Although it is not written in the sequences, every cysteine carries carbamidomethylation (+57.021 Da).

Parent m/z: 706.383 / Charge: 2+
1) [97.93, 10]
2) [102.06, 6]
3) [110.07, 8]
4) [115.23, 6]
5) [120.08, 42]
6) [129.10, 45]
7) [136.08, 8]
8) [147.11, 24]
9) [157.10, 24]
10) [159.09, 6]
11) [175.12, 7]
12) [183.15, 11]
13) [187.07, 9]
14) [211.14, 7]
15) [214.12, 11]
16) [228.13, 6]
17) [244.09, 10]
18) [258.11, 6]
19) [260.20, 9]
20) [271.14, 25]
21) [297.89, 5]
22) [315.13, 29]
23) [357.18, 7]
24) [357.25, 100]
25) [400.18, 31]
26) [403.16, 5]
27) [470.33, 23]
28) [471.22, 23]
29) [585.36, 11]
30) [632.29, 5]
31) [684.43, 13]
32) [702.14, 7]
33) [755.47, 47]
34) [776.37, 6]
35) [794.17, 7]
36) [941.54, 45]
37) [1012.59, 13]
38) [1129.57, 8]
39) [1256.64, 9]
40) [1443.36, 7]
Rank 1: (+43.01)-LGGEAWAVDIPLK
Confidence: 90%
Modified residues: carbamylation on the N-terminus | Formula: C65H102N16O19 | Monoisotopic mass: 1410.7507 Da | Intensity explained: 77%
Peak annotations: 102.06 (imm(E)); 129.10 (a1); 147.11 (y1); 157.10 (b1); 159.09 (imm(W)); 183.15 (internal IP-CO); 187.07 (internal GE); 211.14 (internal IP); 214.12 (b2); 244.09 (internal GGE); 258.11 (internal GEA); 260.20 (y2); 271.14 (b3); 315.13 (internal GGEA); 357.25 (y3); 400.18 (b4); 470.33 (y4); 471.22 (b5); 585.36 (y5); 684.43 (y6); 755.47 (y7); 941.54 (y8); 1012.59 (y9)

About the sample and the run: Source species: Nematostella vectensis. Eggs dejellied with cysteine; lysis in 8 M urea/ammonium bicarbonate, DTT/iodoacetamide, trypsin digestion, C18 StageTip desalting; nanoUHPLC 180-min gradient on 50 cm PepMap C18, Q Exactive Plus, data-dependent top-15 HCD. The proteins were cleaved with trypsin. The software merged each recognised isotope cluster into one peak at charge 1.